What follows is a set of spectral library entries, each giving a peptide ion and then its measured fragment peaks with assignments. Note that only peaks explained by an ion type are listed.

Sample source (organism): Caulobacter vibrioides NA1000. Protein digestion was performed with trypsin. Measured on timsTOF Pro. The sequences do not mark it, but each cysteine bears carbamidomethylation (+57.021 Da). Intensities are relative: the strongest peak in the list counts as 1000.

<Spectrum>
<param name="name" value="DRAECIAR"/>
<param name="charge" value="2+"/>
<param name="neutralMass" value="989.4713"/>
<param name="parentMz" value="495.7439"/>
<mz>255.107 472.214 486.732 519.269 632.245 648.312 717.334 719.349 745.329 788.372 816.364 858.424 875.450 990.479</mz>
<height>14 23 22 30 36 27 23 60 19 16 24 24 151 1000</height>
<ion>"b2-NH3" "b4" "prec-H2O^2" "y4" "b5" "y5" "a6" "y6" "b6" "a7" "b7" "y7-NH3" "y7" "prec"</ion>
</Spectrum>
Posterior probability: 99%

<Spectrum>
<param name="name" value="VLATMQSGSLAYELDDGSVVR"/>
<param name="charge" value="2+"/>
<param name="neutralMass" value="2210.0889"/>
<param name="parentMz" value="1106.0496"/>
<mz>284.194 373.253 385.243 432.188 498.276 516.281 517.312 632.339 644.341 731.376 747.366 788.397 857.407 860.435 875.428 955.955 970.496 989.485 999.973 1000.476 1059.547 1097.040 1152.553 1222.619 1223.588 1351.672 1695.816 1927.904 2211.094</mz>
<height>17 21 24 16 28 16 55 18 96 38 65 20 30 82 40 16 98 21 42 75 13 92 78 14 85 14 40 42 1000</height>
<ion>"b3" "y3" "b4" "ATMQ internal" "b5-H2O" "b5" "y5" "y6" "b6" "b7" "y7" "b8" "b9-H2O" "y8" "b9" "y18-NH3^2" "b10-H2O" "y9" "y19^2" "y19^2+i" "b11" "prec-H2O^2" "y10" "b12" "y11" "b13" "y16" "y18" "prec"</ion>
</Spectrum>
Posterior probability: 99%

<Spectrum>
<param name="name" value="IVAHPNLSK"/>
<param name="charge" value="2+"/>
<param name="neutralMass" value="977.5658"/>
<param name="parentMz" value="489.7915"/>
<mz>209.105 308.171 325.187 347.229 349.159 393.261 412.218 420.197 421.256 461.270 480.788 540.314 558.324 632.351 677.371 695.384 717.438 745.431 748.403 766.420 814.455 832.464 847.477 865.490 978.573</mz>
<height>42 92 92 66 16 116 106 43 102 130 19 62 1000 99 105 289 76 73 64 664 40 56 15 211 255</height>
<ion>"AH internal" "VAH internal" "PNL internal" "y3" "HPN internal" "a4" "PNLS internal" "AHPN internal" "b4" "y4" "prec-H2O^2" "y5-H2O" "y5" "b6" "y6-H2O" "y6" "a7" "b7" "y7-H2O" "y7" "b8-H2O" "b8" "y8-H2O" "y8" "prec"</ion>
</Spectrum>
Posterior probability: 99%